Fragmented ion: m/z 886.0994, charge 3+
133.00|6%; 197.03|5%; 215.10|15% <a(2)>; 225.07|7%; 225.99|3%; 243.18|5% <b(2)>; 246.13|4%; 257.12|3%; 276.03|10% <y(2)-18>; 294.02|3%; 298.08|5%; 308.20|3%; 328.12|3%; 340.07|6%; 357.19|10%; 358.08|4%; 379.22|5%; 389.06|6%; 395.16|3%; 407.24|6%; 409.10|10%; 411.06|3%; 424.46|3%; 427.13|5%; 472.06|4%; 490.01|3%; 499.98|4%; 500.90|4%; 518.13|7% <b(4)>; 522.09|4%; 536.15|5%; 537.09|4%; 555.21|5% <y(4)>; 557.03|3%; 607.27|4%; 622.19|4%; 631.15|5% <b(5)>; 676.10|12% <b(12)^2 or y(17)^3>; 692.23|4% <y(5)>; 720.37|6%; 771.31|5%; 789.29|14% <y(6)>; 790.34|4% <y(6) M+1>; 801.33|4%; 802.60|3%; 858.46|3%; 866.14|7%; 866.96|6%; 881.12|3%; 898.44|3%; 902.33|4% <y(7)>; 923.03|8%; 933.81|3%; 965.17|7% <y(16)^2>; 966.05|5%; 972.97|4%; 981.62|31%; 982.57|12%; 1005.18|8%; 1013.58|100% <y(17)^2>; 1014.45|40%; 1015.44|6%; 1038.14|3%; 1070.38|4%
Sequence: ELDC(cam)LPPLVEALQEM(ox)LPHC(cam)TFK, probability 99%
PTMs: carbamidomethylation on C4, oxidation on M15 and carbamidomethylation on C19
Calculated mass: 2655.2747 Da
Error: +0.6 ppm
Bond coverage: 8 of 21
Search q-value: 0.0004
Source protein: Integrator complex subunit 8 (IntS8, A1ZAK1)
Protein positions: 436-457
Organism: Drosophila melanogaster
Precursor neutral mass: 2655.276 Da

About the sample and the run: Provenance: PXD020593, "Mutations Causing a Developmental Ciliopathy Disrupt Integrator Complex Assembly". The study covers Drosophila melanogaster and Homo sapiens. The digestion used trypsin. Recorded on Orbitrap Fusion. Fragment tolerance: 0.5 m/z.